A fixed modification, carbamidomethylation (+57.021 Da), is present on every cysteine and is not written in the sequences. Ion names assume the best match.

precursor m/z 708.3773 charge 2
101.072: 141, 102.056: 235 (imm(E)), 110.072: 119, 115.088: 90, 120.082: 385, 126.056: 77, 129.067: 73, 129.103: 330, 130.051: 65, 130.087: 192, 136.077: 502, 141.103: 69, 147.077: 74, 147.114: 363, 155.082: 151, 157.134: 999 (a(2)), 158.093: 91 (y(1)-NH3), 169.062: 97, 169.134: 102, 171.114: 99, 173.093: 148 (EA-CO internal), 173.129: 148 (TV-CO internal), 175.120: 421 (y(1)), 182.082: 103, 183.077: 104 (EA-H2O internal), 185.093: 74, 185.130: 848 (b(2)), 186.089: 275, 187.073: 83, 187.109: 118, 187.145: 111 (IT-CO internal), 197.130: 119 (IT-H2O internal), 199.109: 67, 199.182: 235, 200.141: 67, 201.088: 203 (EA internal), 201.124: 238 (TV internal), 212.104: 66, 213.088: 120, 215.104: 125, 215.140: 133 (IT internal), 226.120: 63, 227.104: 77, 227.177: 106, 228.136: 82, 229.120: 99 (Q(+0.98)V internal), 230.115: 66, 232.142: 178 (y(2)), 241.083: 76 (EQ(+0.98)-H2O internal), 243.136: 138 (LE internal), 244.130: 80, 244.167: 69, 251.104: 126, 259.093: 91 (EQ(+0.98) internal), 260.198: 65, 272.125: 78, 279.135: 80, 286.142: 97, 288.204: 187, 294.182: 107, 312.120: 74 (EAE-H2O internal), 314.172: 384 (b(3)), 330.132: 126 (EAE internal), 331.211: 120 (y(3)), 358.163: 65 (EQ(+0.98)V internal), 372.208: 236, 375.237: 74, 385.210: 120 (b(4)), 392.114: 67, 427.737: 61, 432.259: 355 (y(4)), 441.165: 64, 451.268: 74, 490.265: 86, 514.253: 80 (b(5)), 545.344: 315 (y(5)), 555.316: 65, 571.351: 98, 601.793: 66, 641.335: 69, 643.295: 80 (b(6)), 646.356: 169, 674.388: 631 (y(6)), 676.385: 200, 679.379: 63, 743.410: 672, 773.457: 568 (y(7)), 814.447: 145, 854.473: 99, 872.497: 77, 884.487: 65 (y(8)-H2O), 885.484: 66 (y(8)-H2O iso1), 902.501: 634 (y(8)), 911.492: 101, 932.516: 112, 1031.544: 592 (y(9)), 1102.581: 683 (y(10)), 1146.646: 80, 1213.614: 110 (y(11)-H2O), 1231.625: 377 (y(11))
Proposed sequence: ALEAEQ(+0.98)VEITVGR [0.99]
Matched intensity: 54%; Bond coverage: 11 of 12; Source protein: Epiplakin (EPPK1, P58107); Taxon: Homo sapiens

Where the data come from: The material is from Homo sapiens. Conditions of this sample: material: saliva; clinical group: healthy; fraction: 2. The digesting enzyme was trypsin. Dissociation method: HCD.